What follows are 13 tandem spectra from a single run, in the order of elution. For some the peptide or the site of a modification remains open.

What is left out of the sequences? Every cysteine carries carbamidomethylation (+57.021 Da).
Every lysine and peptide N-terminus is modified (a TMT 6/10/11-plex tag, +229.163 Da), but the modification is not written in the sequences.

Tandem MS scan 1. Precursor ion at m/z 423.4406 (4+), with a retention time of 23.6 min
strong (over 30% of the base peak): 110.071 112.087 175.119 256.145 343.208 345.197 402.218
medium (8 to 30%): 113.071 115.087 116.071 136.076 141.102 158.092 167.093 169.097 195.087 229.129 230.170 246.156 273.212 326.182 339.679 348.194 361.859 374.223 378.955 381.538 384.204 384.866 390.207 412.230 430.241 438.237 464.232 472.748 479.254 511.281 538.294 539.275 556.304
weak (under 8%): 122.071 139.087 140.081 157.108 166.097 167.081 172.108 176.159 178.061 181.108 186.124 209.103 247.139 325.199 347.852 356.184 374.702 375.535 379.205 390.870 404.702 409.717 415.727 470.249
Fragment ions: y1 = 175.119; y2 = 246.156; y3 = 343.208; y3++ = 172.108; b1 = 345.197; b2 = 402.218; b3 = 539.275; b4++ = 348.194; y1-H2O = 157.108; y1-NH3 = 158.092; y2-NH3 = 229.129; y3-H2O = 325.199; y3-NH3 = 326.182; y4-H3PO4 = 412.230; b2-H2O = 384.204; b4-NH3++ = 339.679; b6-H3PO4++ = 464.232; a2 = 374.223; a3 = 511.281; int(PA-CO) = 141.102; int(GH-CO) = 167.093; int(PA) = 169.097; int(GH) = 195.087; immonium H = 110.071; immonium R-NH3 = 112.087; immonium Y = 136.076; whole tag = 230.170
ID: DGHRYS[+79.9663]RS[+79.9663]PAR
Confidence in the match: toss-up
Competing matches: DGHRY[+79.9663]SRS[+79.9663]PAR (toss-up)
These differ only in where the modification sits.

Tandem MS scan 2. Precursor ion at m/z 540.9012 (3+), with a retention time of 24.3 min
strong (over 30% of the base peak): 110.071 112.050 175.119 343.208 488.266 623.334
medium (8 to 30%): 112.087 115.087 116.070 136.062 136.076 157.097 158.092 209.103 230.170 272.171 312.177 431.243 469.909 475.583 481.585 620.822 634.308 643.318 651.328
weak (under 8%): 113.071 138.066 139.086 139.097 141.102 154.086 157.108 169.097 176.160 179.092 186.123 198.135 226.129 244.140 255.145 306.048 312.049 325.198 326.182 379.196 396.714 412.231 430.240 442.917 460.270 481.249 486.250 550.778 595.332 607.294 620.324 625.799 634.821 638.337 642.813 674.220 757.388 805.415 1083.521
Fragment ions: y1 = 175.119; y3 = 343.208; b3 = 431.243; b4 = 488.266; b5 = 651.328; y1-H2O = 157.108; y1-NH3 = 158.092; y3-H2O = 325.198; y3-NH3 = 326.182; y4-H3PO4 = 412.231; a4 = 460.270; a5 = 623.334; immonium H = 110.071; immonium R-NH3 = 112.087; immonium Y = 136.076; whole tag = 230.170
ID: GGSGYHS[+79.9663]RS[+79.9663]PAR
Confidence in the match: very likely
Competing matches: GGSGY[+79.9663]HSRS[+79.9663]PAR (long shot)
These differ only in where the modification sits.

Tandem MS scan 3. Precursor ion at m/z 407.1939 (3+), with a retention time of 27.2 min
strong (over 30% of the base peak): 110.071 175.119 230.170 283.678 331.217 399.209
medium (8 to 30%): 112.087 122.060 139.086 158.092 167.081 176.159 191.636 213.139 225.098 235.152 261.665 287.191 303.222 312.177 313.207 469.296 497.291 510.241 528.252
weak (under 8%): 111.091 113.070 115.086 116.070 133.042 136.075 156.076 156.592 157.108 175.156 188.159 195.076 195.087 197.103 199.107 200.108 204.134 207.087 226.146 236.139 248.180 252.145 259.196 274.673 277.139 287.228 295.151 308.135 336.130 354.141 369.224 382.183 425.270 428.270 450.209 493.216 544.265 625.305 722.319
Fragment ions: y1 = 175.119; y2 = 312.177; y2++ = 156.592; y3 = 399.209; y3++ = 200.108; y4 = 528.252; y5 = 625.305; b1 = 331.217; b2 = 428.270; y1-H2O = 157.108; y1-NH3 = 158.092; y2-NH3 = 295.151; y3-NH3 = 382.183; y4-H2O = 510.241; b3-H3PO4 = 497.291; a1 = 303.222; int(SH-CO) = 197.103; int(SH-H2O) = 207.087; int(SH) = 225.098; int(ESH-H2O) = 336.130; int(ESH) = 354.141; immonium H = 110.071; immonium R-NH3 = 112.087; whole tag = 230.170
ID: TPS[+79.9663]PESHR
Confidence in the match: near certain

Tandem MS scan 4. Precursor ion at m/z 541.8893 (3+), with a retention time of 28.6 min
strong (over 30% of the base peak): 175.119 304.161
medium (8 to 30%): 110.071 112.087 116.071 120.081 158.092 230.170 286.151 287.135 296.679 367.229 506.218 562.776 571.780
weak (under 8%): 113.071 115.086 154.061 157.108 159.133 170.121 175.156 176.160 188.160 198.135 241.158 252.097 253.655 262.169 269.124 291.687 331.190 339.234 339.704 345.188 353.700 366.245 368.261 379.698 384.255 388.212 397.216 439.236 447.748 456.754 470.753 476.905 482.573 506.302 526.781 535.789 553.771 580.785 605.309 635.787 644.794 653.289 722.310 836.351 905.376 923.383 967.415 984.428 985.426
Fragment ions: y1 = 175.119; y2 = 304.161; y4 = 506.218; y5 = 653.289; b1 = 367.229; b2++ = 262.169; y1-H2O = 157.108; y1-NH3 = 158.092; y2-H2O = 286.151; y2-NH3 = 287.135; y6-H3PO4 = 722.310; y7-H3PO4 = 836.351; b2-NH3 = 506.302; b2-NH3++ = 253.655; b3-H3PO4++ = 296.679; b4-H3PO4++ = 353.700; a1 = 339.234; immonium H = 110.071; immonium R-NH3 = 112.087; immonium F = 120.081; whole tag = 230.170
ID: HRS[+79.9663]NS[+79.9663]FSDER
Confidence in the match: very likely
Competing matches: HRS[+79.9663]NSFS[+79.9663]DER (long shot)
These differ only in where the modification sits.

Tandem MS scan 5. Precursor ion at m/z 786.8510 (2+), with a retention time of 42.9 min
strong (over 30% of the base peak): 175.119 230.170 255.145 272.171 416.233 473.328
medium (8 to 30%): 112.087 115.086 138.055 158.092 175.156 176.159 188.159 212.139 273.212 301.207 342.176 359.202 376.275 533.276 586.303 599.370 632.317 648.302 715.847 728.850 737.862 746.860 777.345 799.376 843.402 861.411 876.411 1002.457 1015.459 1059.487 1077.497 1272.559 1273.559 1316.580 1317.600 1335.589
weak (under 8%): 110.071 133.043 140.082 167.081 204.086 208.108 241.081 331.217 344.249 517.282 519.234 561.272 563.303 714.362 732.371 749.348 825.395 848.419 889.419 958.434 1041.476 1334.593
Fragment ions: y1 = 175.119; y2 = 272.171; y3 = 359.202; y4 = 519.234; y5 = 632.317; y7 = 889.419; b1 = 301.207; b2 = 416.233; b3 = 517.282; y1-NH3 = 158.092; y2-NH3 = 255.145; y3-NH3 = 342.176; y8-H3PO4 = 958.434; y9-H3PO4 = 1059.487; b4-H3PO4 = 586.303; b5-H3PO4 = 714.362; b6-H3PO4 = 843.402; a1 = 273.212; parent-H3PO4++ = 737.862; immonium R-NH3 = 112.087; immonium C(cam) = 133.043; whole tag = 230.170
ID: ADTS[+79.9663]QEICSPR
Confidence in the match: near certain

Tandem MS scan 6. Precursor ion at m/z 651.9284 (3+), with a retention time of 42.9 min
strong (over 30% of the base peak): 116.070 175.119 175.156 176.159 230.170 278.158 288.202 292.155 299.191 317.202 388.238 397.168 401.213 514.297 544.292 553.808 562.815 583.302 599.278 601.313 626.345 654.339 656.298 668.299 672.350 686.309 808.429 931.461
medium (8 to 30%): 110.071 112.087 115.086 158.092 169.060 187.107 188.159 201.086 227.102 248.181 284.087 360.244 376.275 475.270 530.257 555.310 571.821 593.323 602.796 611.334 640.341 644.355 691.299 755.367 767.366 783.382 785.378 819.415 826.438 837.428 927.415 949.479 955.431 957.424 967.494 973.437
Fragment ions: y1 = 116.070; y3 = 401.213; y4 = 530.257; b1 = 317.202; b2 = 388.238; b3 = 475.270; y2-H2O = 227.102; y5-H3PO4 = 599.278; y6-H3PO4 = 686.309; y7-H3PO4 = 785.378; y9-H3PO4 = 957.424; b4-H3PO4 = 544.292; b5-H3PO4 = 601.313; b6-H3PO4 = 672.350; b9-H3PO4 = 973.437; a2 = 360.244; immonium R-NH3 = 112.087; whole tag = 230.170
ID: SASS[+79.9663]GAEGDVSS[+79.9663]EREP
Confidence in the match: very likely
Competing matches: SASS[+79.9663]GAEGDVS[+79.9663]SEREP (long shot)
These differ only in where the modification sits.

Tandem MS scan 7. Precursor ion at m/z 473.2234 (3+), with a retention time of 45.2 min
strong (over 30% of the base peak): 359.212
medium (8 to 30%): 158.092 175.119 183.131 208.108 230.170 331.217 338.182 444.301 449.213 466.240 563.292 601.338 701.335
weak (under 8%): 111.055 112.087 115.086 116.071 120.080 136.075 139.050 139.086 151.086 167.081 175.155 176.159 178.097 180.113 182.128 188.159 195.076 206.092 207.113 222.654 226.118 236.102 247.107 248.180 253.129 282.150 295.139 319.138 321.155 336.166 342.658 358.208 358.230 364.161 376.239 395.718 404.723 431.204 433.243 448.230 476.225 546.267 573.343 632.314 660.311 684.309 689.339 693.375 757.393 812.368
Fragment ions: y1 = 175.119; y2 = 338.182; y3 = 466.240; y4 = 563.292; y4++ = 282.150; b1 = 359.212; b3 = 601.338; y1-NH3 = 158.092; y2-NH3 = 321.155; y3-H2O = 448.230; y3-NH3 = 449.213; y4-NH3 = 546.267; y5-H3PO4 = 632.314; b5-H3PO4 = 757.393; a1 = 331.217; a2 = 444.301; a3 = 573.343; int(PQ) = 226.118; immonium R-NH3 = 112.087; immonium Y = 136.075; whole tag = 230.170
ID: EIESS[+79.9663]PQYR
Confidence in the match: very likely
Competing matches: EIES[+79.9663]SPQYR (long shot)
These differ only in where the modification sits.

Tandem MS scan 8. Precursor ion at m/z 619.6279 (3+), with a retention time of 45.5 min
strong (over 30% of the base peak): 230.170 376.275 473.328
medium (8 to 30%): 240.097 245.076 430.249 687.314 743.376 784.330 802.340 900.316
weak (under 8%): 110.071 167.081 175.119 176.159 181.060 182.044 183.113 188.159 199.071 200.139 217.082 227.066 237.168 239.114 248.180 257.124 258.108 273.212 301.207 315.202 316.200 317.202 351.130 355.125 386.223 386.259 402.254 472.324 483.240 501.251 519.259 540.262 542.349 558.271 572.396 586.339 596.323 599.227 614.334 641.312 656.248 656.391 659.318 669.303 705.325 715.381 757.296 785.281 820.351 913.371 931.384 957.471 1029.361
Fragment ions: y1 = 376.275; y2 = 473.328; y2++ = 237.168; y3 = 572.396; b1 = 317.202; b3 = 599.227; b4 = 656.248; b6 = 900.316; b7 = 1029.361; b2-H3PO4 = 386.223; b3-H3PO4 = 501.251; b4-H3PO4 = 558.271; b5-H3PO4 = 687.314; b6-H3PO4 = 802.340; b7-H3PO4 = 931.384; int(ED-CO) = 217.082; int(ED-H2O) = 227.066; int(EQ-H2O) = 240.097; int(ED) = 245.076; int(QQ) = 257.124; int(EQ) = 258.108; whole tag = 230.170
ID: SS[+79.9663]DGEDEQQVPK
Confidence in the match: near certain

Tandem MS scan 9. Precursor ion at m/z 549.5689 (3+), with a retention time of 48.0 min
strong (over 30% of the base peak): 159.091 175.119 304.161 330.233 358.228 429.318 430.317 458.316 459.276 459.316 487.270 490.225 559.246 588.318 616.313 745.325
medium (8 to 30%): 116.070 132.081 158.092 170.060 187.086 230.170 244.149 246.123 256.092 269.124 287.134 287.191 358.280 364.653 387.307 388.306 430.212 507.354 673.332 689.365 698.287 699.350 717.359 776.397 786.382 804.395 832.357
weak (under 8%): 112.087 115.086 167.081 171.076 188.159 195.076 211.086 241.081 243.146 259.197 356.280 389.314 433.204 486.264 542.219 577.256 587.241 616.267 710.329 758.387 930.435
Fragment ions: y1 = 175.119; y2 = 304.161; y3 = 433.204; y4 = 490.225; b1 = 287.191; b2 = 358.228; b3 = 487.270; b4 = 616.313; b5 = 717.359; b6 = 804.395; y1-NH3 = 158.092; y2-NH3 = 287.134; y5-H3PO4 = 559.246; y6-H3PO4 = 745.325; y7-H3PO4 = 832.357; b5-H2O = 699.350; b6-H2O = 786.382; a1 = 259.197; a2 = 330.233; a3 = 459.276; a4 = 588.318; a5 = 689.365; a6 = 776.397; immonium R-NH3 = 112.087; immonium W = 159.091; whole tag = 230.170
ID: GAEETSWS[+79.9663]GEER
Confidence in the match: near certain

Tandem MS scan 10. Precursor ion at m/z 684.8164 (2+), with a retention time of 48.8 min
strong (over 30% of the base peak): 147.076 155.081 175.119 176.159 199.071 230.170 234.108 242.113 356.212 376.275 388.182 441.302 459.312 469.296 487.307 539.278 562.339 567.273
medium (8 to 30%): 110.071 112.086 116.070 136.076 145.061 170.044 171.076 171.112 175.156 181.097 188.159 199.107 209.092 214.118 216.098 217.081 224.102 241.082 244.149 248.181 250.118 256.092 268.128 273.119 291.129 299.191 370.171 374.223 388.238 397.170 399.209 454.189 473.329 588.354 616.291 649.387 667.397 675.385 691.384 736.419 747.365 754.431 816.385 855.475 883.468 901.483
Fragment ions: y1 = 147.076; y2 = 234.108; y3 = 291.129; y4 = 388.182; b1 = 397.170; b2 = 454.189; b3 = 567.273; y2-H2O = 216.098; y2-NH3 = 217.081; y3-H2O = 273.119; y4-H2O = 370.171; b2-H3PO4 = 356.212; b3-H3PO4 = 469.296; b5-H3PO4 = 667.397; b5-H2O = 747.365; b6-H3PO4 = 754.431; b7-H3PO4 = 883.468; a3 = 539.278; int(PGS-H2O) = 224.102; int(PGS) = 242.113; whole tag = 230.170
ID: S[+79.9663]GIPTSEPGSQ
Confidence in the match: near certain

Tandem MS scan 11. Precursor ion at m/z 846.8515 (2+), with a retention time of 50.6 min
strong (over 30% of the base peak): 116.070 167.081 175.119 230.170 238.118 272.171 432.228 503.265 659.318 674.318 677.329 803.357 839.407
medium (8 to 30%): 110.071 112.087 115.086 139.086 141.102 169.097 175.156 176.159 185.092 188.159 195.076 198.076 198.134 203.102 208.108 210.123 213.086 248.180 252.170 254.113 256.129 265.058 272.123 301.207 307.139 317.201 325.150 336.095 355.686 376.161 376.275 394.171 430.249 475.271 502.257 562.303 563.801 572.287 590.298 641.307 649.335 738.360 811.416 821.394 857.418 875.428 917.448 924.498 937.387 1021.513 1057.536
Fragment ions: y1 = 116.070; b1 = 317.201; b2 = 432.228; b3 = 503.265; b4 = 590.298; b5 = 677.329; b7 = 875.428; y2-H3PO4 = 185.092; y2-H2O = 265.058; y3-H3PO4 = 272.123; b4-H2O = 572.287; b5-H2O = 659.318; b7-H2O = 857.418; b9-H3PO4 = 1057.536; a3 = 475.271; a4 = 562.303; a5 = 649.335; int(PAS-H2O) = 238.118; int(PAS) = 256.129; int(S[+79.9663]PA) = 336.095; whole tag = 230.170
ID: SDASSPTIS[+79.9663]PASS[+79.9663]P
Confidence in the match: likely
Competing matches: SDASSPTIS[+79.9663]PAS[+79.9663]SP (long shot)
These differ only in where the modification sits.

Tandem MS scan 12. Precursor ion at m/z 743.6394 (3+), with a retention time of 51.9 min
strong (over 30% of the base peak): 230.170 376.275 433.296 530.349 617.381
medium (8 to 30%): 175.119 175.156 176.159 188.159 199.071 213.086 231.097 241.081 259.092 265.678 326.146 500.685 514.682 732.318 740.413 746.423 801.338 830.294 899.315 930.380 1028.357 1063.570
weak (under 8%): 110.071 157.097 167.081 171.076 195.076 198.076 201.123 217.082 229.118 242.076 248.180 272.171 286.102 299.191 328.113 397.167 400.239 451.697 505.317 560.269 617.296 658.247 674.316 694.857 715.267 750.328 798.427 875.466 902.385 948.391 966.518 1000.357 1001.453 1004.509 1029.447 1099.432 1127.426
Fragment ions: y1 = 376.275; y2 = 433.296; y3 = 530.349; y3++ = 265.678; y4 = 617.381; y5 = 746.423; y6 = 875.466; y7 = 1004.509; b1 = 397.167; b3 = 658.247; b4 = 715.267; b5 = 830.294; b2-H3PO4 = 400.239; b3-H3PO4 = 560.269; b4-H3PO4 = 617.296; b5-H3PO4 = 732.318; b6-H3PO4 = 899.315; b7-H3PO4 = 1028.357; b8-H3PO4 = 1127.426; int(ES-H2O) = 199.071; int(EV-CO) = 201.123; int(ES) = 217.082; int(EV) = 229.118; int(EE-CO) = 231.097; int(EE-H2O) = 241.081; int(EE) = 259.092; whole tag = 230.170
ID: S[+79.9663]TCGDS[+79.9663]EVEEESPGK
Confidence in the match: very likely

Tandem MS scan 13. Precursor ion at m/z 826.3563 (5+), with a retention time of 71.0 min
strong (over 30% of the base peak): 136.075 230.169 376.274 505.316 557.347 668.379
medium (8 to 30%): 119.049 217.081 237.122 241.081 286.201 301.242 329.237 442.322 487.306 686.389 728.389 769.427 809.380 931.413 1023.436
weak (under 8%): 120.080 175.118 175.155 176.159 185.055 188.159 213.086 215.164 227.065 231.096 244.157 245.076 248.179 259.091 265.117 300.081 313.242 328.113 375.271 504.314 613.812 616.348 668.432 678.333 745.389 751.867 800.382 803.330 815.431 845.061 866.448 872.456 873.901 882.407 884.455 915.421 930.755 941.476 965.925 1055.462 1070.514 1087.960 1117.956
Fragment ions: y1 = 376.274; y2 = 505.316; y3 = 668.379; y4 = 769.427; y5 = 884.455; b1 = 329.237; b2 = 442.322; b3 = 557.347; b4 = 686.389; b5 = 815.431; b6 = 872.456; y2-H2O = 487.306; y2-H2O++ = 244.157; y5-H2O = 866.448; b7-H3PO4 = 941.476; b8-H3PO4 = 1070.514; b9-H3PO4++ = 613.812; b10-H3PO4++ = 678.333; b11-H3PO4++ = 751.867; b12-H3PO4++ = 809.380; b13-H3PO4++ = 873.901; b14-H3PO4++ = 931.413; a1 = 301.242; int(DT) = 217.081; int(DE-H2O) = 227.065; int(EE-CO) = 231.096; int(TY-CO) = 237.122; int(EE-H2O) = 241.081; int(DE) = 245.076; int(EE) = 259.091; int(TY) = 265.117; int(EKE) = 616.348; int(EKEE) = 745.389; immonium F = 120.080; immonium Y = 136.075; whole tag = 230.169
ID: VLDEEGS[+79.9663]EREFDEDS[+79.9663]DEKEEEEDTYEK
Confidence in the match: near certain

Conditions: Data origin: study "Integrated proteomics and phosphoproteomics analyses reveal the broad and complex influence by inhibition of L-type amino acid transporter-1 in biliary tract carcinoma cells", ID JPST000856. Source organism: Homo sapiens. Proteins were cut into peptides with trypsin. Mass spectrometer used: Q Exactive.